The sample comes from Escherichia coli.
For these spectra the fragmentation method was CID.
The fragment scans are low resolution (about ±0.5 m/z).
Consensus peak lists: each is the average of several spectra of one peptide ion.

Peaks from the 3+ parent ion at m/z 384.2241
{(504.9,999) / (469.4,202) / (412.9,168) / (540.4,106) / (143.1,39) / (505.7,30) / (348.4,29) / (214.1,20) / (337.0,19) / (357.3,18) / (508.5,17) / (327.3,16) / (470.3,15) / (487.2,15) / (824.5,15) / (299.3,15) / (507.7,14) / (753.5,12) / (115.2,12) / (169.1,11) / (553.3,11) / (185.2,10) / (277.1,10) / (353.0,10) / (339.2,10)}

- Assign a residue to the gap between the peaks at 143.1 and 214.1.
  The match is alanine (A): gap 71.0, residue mass 71.0.

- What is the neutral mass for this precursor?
  1149.650 Da = 3 × (m/z − 1.00728).

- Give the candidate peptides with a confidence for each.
  AAALAAEIHGVK, secure, 99%

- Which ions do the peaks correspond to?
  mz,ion
143.1,b(2)+
214.1,b(3)+
412.9,y(8)++
469.4,b(6)+ or y(9)++
504.9,y(10)++
540.4,y(11)++
753.5,y(7)+
824.5,y(8)+